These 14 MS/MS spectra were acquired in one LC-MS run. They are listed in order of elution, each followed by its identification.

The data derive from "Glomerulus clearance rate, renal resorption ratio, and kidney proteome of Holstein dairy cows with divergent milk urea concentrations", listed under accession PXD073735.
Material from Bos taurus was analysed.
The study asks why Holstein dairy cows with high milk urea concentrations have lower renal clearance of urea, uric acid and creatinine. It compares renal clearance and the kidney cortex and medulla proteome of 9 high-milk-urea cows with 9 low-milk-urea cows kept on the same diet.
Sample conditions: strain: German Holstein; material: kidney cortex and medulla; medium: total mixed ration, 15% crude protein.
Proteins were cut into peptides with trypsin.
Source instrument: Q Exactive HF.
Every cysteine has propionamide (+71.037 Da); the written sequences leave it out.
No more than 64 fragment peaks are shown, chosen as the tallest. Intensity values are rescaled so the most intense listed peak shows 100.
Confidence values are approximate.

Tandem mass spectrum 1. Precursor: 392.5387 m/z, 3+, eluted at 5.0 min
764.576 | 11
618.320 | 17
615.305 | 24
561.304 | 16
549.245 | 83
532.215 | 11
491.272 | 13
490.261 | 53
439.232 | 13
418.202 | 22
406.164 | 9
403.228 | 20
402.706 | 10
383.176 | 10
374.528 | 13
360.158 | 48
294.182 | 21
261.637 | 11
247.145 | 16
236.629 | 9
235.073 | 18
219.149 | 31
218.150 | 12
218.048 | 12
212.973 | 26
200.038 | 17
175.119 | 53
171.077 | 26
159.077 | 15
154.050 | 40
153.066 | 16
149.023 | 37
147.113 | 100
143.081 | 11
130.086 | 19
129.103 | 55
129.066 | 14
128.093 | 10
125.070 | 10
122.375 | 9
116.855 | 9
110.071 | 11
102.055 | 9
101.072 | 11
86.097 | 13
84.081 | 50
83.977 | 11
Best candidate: KGPSSTGASGQAK
Assignment confidence: 99%
Backbone bonds with an ion: 6 of 12 | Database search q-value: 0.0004
Explained peaks:
imm K-17 84.081
imm Q 101.072
y1-18 129.103
y1-17 130.086
y1 147.113
y2 218.150
y5-18^2 236.629
y4 403.228
b5-18 439.232
y5 490.261
y6 561.304
b7 615.305
y7 618.320

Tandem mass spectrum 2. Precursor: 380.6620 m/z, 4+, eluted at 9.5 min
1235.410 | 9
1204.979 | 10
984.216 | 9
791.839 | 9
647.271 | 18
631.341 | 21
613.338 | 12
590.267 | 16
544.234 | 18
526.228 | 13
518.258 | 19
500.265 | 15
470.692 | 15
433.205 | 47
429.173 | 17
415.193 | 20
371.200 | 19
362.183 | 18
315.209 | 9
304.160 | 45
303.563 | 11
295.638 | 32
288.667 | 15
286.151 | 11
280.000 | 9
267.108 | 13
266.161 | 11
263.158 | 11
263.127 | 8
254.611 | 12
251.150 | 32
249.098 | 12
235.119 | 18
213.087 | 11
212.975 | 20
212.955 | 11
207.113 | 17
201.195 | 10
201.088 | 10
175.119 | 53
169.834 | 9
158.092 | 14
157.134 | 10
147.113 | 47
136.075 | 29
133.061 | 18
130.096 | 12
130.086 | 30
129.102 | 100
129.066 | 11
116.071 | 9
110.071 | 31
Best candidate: KHNMCGDTEEER
Assignment confidence: 90%
Backbone bonds with an ion: 5 of 11 | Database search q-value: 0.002
Explained peaks:
imm H 110.071
y1-17 158.092
y1 175.119
b2 266.161
y2-18 286.151
y2 304.160
y3-18 415.193
b7^2 429.173
y3 433.205
b8-18^2 470.692
y4-18 544.234

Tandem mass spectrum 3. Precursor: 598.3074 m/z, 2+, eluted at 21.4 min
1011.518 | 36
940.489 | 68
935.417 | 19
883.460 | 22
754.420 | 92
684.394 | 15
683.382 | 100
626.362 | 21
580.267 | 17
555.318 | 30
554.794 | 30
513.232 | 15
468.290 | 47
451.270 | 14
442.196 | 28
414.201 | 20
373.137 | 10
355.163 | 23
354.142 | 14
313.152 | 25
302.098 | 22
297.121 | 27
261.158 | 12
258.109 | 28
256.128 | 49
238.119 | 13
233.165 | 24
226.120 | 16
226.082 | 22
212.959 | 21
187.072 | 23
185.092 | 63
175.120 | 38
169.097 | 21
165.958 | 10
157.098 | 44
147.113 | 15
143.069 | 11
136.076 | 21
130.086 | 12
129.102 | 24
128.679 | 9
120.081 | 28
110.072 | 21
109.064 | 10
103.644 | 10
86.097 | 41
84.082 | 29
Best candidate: SPAGEAGASPPVR
Assignment confidence: 99%
Backbone bonds with an ion: 10 of 12 | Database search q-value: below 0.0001
Explained peaks:
a2 157.098
internal-PA 169.097
y1 175.120
b2 185.092
internal-GE 187.072
internal-PAG 226.120
b3-18 238.119
b3 256.128
internal-AGE 258.109
b4 313.152
internal-PAGE 355.163
a5 414.201
b5 442.196
y4-17 451.270
y4 468.290
b6 513.232
y12^2 554.794
y5 555.318
y6 626.362
y7 683.382
y8 754.420
y9 883.460
y10 940.489
y11 1011.518

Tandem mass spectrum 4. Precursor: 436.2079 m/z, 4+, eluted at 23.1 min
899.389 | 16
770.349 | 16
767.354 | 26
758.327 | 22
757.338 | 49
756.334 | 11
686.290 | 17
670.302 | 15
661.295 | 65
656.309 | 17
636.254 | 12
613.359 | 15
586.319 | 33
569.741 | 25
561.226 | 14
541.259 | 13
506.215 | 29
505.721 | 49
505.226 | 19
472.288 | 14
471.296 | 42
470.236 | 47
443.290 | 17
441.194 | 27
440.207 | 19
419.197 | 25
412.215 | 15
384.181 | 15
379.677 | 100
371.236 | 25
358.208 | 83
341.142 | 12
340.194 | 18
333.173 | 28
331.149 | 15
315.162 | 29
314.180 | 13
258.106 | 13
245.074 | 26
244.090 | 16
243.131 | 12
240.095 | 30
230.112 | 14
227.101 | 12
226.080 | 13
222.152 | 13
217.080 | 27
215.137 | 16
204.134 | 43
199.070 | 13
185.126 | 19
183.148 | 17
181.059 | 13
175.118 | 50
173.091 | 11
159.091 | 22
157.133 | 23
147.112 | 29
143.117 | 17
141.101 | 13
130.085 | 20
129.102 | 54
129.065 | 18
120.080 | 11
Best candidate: KTAGIDEQENWHEGK
Assignment confidence: 99%
Backbone bonds with an ion: 10 of 14 | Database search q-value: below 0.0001
Explained peaks:
y1-18 129.102
y1-17 130.085
y1 147.112
imm W 159.091
y2 204.134
internal-TAG 230.112
y3-18 315.162
y3 333.173
b4-18 340.194
b4 358.208
y7-18^2 441.194
y4 470.236
b5 471.296
y8-18^2 505.226
y8-17^2 505.721
y9-18^2 569.741
b6 586.319
y5 656.309
y6 770.349
y7 899.389

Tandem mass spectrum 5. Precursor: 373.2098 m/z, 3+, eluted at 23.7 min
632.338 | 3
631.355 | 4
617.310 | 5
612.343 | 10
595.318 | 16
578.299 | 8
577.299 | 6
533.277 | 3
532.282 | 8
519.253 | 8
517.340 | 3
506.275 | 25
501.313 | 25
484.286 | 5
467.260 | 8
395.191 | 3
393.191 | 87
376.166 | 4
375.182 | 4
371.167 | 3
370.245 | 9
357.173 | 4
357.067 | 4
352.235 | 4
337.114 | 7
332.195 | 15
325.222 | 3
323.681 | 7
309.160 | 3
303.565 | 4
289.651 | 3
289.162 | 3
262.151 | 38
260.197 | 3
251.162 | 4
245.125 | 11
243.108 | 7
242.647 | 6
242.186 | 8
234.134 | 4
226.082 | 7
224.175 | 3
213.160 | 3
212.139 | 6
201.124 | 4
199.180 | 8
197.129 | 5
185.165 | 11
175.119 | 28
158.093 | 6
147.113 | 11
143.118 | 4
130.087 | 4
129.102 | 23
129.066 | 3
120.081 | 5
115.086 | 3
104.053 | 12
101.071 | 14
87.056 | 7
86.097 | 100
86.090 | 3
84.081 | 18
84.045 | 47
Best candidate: KIQNQLMSR
Assignment confidence: 99%
Backbone bonds with an ion: 7 of 8 | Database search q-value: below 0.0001
Explained peaks:
imm Q-17 84.045
imm K-17 84.081
imm L/I 86.097
imm N 87.056
imm Q 101.071
imm M 104.053
y1-17 158.093
y1 175.119
b2-18 224.175
b4-17^2 234.134
b2 242.186
b4^2 242.647
internal-QN 243.108
y2-17 245.125
y2 262.151
y5-17^2 309.160
b3-18 352.235
b3 370.245
internal-QNQ 371.167
y3-18 375.182
y3-17 376.166
y3 393.191
b4-17 467.260
b4 484.286
y4 506.275
b5-17 595.318
b5 612.343
y5-17 617.310

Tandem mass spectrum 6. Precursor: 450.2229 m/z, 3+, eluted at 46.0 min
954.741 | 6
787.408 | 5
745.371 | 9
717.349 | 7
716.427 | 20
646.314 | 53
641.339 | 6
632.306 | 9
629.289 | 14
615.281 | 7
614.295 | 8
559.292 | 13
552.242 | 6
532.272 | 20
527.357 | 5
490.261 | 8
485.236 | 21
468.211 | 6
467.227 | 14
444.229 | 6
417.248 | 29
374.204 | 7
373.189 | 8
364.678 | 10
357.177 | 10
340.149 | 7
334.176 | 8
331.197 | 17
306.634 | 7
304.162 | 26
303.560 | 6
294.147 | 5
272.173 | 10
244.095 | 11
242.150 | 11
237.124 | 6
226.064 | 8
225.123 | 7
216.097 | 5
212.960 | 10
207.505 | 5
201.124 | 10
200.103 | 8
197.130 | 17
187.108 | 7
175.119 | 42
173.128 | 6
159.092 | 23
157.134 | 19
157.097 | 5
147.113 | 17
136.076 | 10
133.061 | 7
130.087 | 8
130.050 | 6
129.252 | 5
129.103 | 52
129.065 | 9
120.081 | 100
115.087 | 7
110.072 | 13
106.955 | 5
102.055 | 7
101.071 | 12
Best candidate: QIDQFANDIER
Assignment confidence: 99%
Backbone bonds with an ion: 9 of 10 | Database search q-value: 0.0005
Explained peaks:
a1 101.071
imm E 102.055
imm F 120.081
y1 175.119
internal-DQ-28 216.097
b2-17 225.123
b2 242.150
internal-DQ 244.095
y2 304.162
b3-17 340.149
b3 357.177
y3 417.248
b4-18 467.227
b4-17 468.211
b4 485.236
y4 532.272
b5-18 614.295
b5-17 615.281
y5-17 629.289
b5 632.306
y5 646.314
y6 717.349

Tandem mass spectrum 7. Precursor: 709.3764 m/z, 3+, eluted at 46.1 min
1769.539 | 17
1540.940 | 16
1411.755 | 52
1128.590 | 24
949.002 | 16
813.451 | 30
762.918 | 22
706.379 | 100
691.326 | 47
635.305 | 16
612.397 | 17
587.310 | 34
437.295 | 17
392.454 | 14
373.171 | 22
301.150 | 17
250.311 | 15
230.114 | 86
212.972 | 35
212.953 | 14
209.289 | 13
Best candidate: TQAEATLPSVQADVKPSEVR
Assignment confidence: 90%
Backbone bonds with an ion: 7 of 19 | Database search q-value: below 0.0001
Explained peaks:
b2 230.114
b3 301.150
internal-AEAT 373.171
y5 587.310
y13^2 706.379
y14^2 762.918
y15^2 813.451
y18^2 949.002
y10 1128.590
y13 1411.755

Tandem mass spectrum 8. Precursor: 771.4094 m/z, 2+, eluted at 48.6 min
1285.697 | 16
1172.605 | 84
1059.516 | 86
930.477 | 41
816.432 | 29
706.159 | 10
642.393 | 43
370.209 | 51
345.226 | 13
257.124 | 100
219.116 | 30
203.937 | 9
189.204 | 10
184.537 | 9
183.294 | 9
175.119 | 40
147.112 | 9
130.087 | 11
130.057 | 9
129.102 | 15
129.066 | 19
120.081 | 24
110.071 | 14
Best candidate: GAQIIENCPVTGIR
Assignment confidence: 99%
Backbone bonds with an ion: 9 of 13 | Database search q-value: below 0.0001
Explained peaks:
b2 129.066
y1 175.119
b3 257.124
y3 345.226
b4 370.209
y6 642.393
y7 816.432
y8 930.477
y9 1059.516
y10 1172.605
y11 1285.697

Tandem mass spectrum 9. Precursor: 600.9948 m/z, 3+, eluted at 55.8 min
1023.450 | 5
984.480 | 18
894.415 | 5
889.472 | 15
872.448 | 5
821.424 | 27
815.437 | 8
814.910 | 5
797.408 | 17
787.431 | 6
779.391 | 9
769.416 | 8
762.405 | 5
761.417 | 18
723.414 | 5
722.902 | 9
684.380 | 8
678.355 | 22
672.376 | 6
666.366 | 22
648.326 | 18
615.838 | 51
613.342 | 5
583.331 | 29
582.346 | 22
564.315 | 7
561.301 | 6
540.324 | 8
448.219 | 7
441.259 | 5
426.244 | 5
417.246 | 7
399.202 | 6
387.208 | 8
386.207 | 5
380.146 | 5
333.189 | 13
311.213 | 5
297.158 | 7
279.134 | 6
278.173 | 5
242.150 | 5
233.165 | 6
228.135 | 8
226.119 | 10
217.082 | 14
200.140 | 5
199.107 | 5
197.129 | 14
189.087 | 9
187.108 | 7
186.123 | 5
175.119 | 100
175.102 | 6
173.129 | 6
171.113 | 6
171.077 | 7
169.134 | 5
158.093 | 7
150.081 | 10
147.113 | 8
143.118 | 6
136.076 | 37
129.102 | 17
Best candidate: GGLETLPQALHAHLTSR
Assignment confidence: 99%
Backbone bonds with an ion: 7 of 16 | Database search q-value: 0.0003
Explained peaks:
y1-17 158.093
y1 175.119
a3 200.140
b3 228.135
internal-PQA 297.158
y5 613.342
y11^2 615.838
y6-18 666.366
y12^2 672.376
y6 684.380
y13^2 722.902
b15-18^2 761.417
b8-17 779.391
y14^2 787.431

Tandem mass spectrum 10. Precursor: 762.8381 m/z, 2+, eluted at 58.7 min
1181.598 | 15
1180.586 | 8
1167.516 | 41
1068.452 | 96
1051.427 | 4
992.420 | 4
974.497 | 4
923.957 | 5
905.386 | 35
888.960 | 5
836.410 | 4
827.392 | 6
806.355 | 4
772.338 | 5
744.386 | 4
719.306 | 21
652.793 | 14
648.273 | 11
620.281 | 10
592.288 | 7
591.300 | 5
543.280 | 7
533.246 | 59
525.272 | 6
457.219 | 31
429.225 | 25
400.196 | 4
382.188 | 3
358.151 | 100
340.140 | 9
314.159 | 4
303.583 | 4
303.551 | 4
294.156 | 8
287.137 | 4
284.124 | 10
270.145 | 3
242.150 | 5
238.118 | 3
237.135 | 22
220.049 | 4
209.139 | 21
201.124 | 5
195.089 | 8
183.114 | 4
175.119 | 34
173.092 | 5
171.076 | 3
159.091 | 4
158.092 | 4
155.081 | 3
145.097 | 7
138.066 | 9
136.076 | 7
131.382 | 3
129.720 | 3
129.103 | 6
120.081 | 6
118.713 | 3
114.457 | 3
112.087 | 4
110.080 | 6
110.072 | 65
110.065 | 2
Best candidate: YGHVYWADWGDR
Assignment confidence: 99%
Backbone bonds with an ion: 8 of 11 | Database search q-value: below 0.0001
Explained peaks:
imm H 110.072
imm R-17 112.087
imm Y 136.076
y1-17 158.092
imm W 159.091
y1 175.119
internal-GH 195.089
internal-HV-28 209.139
internal-HV 237.135
internal-GHV 294.156
b3-18 340.140
b3 358.151
internal-HVY 400.196
a4 429.225
b4 457.219
y4 533.246
a5 592.288
b5 620.281
y5 648.273
y10^2 652.793
y6 719.306
b6 806.355
y7 905.386
b8 992.420
y8-17 1051.427
y8 1068.452
y9 1167.516

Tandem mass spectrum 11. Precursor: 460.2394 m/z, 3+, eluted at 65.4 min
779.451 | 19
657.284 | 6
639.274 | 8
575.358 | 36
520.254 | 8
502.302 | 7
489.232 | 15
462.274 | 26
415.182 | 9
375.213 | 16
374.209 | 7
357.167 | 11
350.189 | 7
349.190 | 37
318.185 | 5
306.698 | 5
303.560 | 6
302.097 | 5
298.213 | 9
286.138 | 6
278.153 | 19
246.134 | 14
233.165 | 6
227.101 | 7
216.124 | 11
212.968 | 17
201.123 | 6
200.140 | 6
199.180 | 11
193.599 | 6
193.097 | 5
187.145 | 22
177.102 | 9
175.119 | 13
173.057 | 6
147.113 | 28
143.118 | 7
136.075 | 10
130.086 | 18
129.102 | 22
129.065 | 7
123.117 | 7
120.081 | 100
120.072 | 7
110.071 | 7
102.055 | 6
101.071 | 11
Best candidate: IGDEGQGFLIAMK
Assignment confidence: 99%
Backbone bonds with an ion: 9 of 12 | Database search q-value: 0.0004
Explained peaks:
imm Q 101.071
imm E 102.055
imm F 120.081
y1-18 129.102
y1-17 130.086
a2 143.118
y1 147.113
internal-GD 173.057
y2 278.153
b3 286.138
internal-LIA 298.213
internal-GDE 302.097
y3 349.190
b4 415.182
y4 462.274
y5 575.358
b7-18 639.274
b7 657.284
y7 779.451

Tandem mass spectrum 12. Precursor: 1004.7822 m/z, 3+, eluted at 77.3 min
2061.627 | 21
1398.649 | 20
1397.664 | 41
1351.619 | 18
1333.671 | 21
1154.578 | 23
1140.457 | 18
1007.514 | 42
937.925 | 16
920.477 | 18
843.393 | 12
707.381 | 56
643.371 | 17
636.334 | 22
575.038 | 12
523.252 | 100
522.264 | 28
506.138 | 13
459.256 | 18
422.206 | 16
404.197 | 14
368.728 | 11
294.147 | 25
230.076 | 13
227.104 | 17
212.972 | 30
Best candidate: VAAPEGYDCYFDNVGGEFSNVAITQM(+15.99)K
Assignment confidence: 90%
Backbone bonds with an ion: 10 of 26 | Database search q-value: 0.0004
Explained peaks:
internal-DN 230.076
y2 294.147
y3 422.206
y4-64 459.256
y4 523.252
y5 636.334
y6-64 643.371
y6 707.381
y8 920.477
y9 1007.514
b10 1140.457
y10 1154.578
y13-64 1333.671
y13 1397.664

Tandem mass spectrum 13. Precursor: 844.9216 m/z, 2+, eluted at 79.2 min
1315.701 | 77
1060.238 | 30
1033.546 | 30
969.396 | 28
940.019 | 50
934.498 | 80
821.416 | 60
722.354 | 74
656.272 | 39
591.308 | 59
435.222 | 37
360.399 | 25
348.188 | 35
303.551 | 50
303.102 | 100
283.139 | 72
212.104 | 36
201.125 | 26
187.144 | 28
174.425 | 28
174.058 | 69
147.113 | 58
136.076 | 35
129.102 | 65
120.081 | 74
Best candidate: (+42.01)-MEAPNAVLVMGVSGSGK
Assignment confidence: 99%
Backbone bonds with an ion: 11 of 16 | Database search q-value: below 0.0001
Explained peaks:
y1-18 129.102
y1 147.113
b1 174.058
internal-PN 212.104
internal-APN 283.139
b2 303.102
y4 348.188
y5 435.222
y7 591.308
b6 656.272
y8 722.354
y9 821.416
y10 934.498
y14 1315.701

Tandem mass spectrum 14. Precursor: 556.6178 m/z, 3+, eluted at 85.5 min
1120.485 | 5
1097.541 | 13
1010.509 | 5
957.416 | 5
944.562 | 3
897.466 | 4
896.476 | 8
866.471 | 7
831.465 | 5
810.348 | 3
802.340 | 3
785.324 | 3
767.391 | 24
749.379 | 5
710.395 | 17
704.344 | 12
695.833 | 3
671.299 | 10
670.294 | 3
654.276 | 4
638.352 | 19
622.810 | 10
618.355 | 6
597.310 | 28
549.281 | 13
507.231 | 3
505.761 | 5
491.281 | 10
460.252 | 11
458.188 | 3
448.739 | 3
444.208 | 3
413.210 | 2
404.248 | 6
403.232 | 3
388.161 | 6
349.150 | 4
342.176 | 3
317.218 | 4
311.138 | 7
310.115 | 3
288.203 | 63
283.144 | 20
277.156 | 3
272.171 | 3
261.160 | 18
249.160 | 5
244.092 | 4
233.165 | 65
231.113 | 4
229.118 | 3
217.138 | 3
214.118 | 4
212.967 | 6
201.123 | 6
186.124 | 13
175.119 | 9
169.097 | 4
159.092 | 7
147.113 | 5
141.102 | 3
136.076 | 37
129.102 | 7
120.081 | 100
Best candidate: FLYFSNWLHGDLR
Assignment confidence: 99%
Backbone bonds with an ion: 11 of 12 | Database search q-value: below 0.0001
Explained peaks:
imm F 120.081
imm Y 136.076
imm W 159.092
y1 175.119
internal-DL-28 201.123
internal-DL 229.118
a2 233.165
internal-LY-28 249.160
b2 261.160
internal-LY 277.156
internal-YF-28 283.144
y2 288.203
internal-HGD 310.115
internal-YF 311.138
internal-FSN 349.150
internal-SNW 388.161
y3 403.232
y7^2 448.739
y4 460.252
y8^2 505.761
y9^2 549.281
y5 597.310
y10^2 622.810
y11-17^2 695.833
y11^2 704.344
y6 710.395
y7 896.476
y8 1010.509
y9 1097.541